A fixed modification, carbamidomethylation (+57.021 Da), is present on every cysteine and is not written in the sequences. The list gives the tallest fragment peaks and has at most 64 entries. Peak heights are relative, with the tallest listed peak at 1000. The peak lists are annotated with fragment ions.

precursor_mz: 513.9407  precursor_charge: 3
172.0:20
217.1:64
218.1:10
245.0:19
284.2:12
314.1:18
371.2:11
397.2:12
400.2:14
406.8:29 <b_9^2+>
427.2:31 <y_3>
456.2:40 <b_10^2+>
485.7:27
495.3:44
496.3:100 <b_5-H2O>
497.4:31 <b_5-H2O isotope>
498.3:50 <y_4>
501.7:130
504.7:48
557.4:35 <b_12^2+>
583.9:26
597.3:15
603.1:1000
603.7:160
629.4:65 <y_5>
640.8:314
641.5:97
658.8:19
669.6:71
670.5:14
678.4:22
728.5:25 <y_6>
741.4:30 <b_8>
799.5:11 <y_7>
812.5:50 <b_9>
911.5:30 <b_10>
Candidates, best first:
1) IAEEAGAVAVMALER(+10)	0.99
Monoisotopic mass: 1538.8002 Da | Share of listed intensity explained: 20% | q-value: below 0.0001 | Species: Staphylococcus aureus | Precursor neutral mass: 1538.800 Da | Order taken from the database: I1-V8, L13-R15

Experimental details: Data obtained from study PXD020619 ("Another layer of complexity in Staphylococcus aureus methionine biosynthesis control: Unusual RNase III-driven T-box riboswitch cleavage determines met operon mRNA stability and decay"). The sample originates from Staphylococcus aureus subsp. aureus str. Newman. Experimental condition: strain: Newman; material: cells; medium: chemically defined medium without methionine; treatment: methionine addition after methionine deprivation; dose: 10 mM methionine. Protease for the digest: trypsin. Fragment masses are of low resolution, good to about 0.5 m/z.